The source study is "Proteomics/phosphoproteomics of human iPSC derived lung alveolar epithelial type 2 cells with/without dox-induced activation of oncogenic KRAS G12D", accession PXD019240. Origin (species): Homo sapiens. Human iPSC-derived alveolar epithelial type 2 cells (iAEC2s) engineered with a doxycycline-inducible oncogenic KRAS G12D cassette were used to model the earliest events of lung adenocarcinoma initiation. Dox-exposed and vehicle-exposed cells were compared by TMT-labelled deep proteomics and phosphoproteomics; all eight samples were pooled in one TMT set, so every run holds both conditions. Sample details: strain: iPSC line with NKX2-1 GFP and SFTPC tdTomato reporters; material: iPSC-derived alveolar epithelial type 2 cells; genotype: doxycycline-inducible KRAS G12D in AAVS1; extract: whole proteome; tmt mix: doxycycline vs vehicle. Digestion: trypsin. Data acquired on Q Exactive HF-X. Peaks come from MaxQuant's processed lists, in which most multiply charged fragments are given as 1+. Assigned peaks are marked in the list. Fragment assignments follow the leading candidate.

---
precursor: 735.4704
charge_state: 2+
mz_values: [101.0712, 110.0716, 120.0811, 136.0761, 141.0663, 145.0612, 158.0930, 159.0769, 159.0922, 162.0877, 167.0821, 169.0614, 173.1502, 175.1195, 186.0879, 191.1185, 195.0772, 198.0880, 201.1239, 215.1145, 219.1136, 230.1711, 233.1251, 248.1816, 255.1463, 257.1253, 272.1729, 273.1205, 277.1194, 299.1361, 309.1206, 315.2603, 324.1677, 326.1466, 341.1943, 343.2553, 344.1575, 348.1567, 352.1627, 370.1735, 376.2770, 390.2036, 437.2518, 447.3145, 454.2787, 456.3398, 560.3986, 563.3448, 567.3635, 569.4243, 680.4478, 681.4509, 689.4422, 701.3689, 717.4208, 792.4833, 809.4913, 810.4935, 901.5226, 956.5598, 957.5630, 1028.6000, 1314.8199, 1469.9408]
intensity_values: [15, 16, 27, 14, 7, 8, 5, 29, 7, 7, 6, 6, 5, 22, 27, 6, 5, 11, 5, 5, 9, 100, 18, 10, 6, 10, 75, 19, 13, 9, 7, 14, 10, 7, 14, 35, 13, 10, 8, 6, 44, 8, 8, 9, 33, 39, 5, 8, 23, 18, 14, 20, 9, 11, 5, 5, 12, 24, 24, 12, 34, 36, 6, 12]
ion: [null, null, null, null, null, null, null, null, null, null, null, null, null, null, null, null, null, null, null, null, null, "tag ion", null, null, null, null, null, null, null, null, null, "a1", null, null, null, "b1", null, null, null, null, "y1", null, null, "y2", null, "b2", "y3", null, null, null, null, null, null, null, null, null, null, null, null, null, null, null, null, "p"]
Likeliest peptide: (tmt)-LLDELPIAK(tmt)
Probability: 90%
Next best: none in contention
Chemical formula: C63[13C]8H122N12[15N]2O18
Theoretical neutral mass: 1468.9271 Da
Precursor mass error: -0.6 ppm
Bond coverage: 5 of 8
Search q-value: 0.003
Protein: Ankyrin repeat and SOCS box protein 7 (ASB7, Q9H672)
Location: 297-305
Taxon: Homo sapiens
Neutral mass: 1468.926 Da